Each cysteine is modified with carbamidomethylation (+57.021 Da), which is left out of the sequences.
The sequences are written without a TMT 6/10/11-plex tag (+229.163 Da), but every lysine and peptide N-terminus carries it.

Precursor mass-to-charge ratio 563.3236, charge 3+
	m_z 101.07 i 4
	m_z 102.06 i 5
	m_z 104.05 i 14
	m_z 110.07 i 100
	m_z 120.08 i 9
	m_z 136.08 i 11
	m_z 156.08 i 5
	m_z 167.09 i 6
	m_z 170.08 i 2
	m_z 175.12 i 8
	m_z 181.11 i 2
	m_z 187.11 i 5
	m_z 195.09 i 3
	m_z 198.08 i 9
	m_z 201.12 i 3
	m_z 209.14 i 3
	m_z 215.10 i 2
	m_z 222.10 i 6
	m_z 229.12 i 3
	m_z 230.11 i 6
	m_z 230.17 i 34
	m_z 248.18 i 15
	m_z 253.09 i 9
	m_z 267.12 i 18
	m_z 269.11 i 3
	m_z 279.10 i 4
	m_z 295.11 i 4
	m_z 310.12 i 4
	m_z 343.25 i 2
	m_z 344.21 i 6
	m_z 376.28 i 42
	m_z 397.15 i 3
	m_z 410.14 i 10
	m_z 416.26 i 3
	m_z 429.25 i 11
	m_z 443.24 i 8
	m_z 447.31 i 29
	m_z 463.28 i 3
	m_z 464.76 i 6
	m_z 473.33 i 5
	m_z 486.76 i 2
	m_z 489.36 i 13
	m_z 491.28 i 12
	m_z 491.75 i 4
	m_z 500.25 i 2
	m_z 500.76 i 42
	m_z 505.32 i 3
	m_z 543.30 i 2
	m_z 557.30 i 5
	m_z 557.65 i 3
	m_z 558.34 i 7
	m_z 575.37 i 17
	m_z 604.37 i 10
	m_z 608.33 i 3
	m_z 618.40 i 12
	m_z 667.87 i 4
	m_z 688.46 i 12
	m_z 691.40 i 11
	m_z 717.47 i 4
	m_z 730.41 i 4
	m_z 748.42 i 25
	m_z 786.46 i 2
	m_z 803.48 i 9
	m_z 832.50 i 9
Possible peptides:
  NFLSGHDLQAK	almost certain, 99%
Mods: only the fixed ones; Chemical formula: C70[13C]8H124N18[15N]2O21; Error: +1.8 ppm; Bonds covered: 10 of 10; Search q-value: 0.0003; From protein: NADH dehydrogenase [ubiquinone] 1 alpha subcomplex subunit 7 (NDUFA7, A0A669C8Z9); Precursor neutral mass: 1686.949 Da
Ions assigned:
y_1	376.28
y_2	447.31
y_3	575.37
y_4	688.46
y_5	803.48
b_1	344.21
b_2	491.28
b_3	604.37
b_4	691.40
b_5	748.42
b_6++	443.24
b_7++	500.76
b_8++	557.30
y_3-NH3	558.34
y_5-NH3	786.46
b_5-H2O	730.41
b_7-H2O++	491.75
a_2	463.28
p-NH3+++	557.65
int GH-CO	167.09
int GH	195.09
int LS	201.12
int DL	229.12
int HD	253.09
int GHD	310.12
int SGHD	397.15
imm Q	101.07
imm H	110.07
imm F	120.08
cleaved tag	230.17

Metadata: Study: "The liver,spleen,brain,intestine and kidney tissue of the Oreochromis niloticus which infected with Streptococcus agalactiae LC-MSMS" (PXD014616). The specimen is from Oreochromis niloticus niloticus. Conditions of this sample: fraction: 5. The protease used was trypsin. Fragment spectra were generated by HCD and measured on Q Exactive.